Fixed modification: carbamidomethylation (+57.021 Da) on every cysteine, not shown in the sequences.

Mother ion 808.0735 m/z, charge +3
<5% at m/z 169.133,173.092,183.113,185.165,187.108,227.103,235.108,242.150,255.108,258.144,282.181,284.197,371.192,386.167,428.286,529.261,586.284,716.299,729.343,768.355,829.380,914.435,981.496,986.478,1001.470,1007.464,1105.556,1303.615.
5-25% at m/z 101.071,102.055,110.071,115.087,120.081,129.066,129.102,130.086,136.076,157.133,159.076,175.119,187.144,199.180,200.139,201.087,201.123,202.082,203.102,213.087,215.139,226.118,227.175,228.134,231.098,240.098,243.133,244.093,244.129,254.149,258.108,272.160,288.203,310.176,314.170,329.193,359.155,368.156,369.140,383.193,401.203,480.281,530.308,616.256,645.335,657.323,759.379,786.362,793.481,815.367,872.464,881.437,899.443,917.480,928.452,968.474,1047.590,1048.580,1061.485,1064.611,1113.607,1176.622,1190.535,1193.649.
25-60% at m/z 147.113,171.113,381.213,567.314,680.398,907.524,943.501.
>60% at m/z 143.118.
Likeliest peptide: AVTEQGAELSNEER[+0.9840]NLLSVAYK
Chance of being right: 98%
PTMs: citrullination on R14
Calculated monoisotopic mass: 2421.2023 Da
Error: -1.5 ppm
Cleavages seen: 19 of 21
Ion assignments: 143.118 (a2), 171.113 (b2), 567.314 (y5), 680.398 (y6), 907.524 (y8), 381.213 (y3), 147.113 (y1), 136.076 (imm(Y)), 310.176 (y2), 130.086 (y1-NH3), 793.481 (y7), 199.180 (int LL-CO), 231.098 (int TE), 129.102 (y1-H2O), 272.160 (b3), 480.281 (y4), 102.055 (imm(E)), 201.123 (int VT), 383.193 (b4-H2O), 1064.611 (y9), 359.155 (int TEQ), 203.102 (int TE-CO), 254.149 (b3-H2O), 101.071 (imm(Q)), 258.108 (int EQ), 786.362 (b8), 657.323 (b7), 129.066 (int GA), 201.087 (int AE), 244.093 (int NE), 228.134 (int NL), 1176.622 (y10-NH3), 213.087 (int TE-H2O), 215.139 (int EL-CO), 1047.590 (y9-NH3), 202.082 (int SN), 899.443 (b9), 815.367 (b15++), 227.175 (int LL), 401.203 (b4), 200.139 (int NL-CO), 1193.649 (y10), 928.452 (b17++), 240.098 (int EQ-H2O), 314.170 (int AEL), 968.474 (b10-H2O), 243.133 (int EL), 881.437 (b9-H2O), 586.284 (b6), 529.261 (b5), 235.108 (int AY), 183.113 (int VT-H2O), 173.092 (int AE-CO), 768.355 (b8-H2O), 386.167 (int EQGA), 258.144 (int SVA), 986.478 (b10), 187.108 (int SV), 371.192 (int GAEL)

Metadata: Sample source (organism): Homo sapiens. Sample details: material: saliva; clinical group: healthy; fraction: 5. Proteolysis was carried out with trypsin. Fragmentation used: HCD.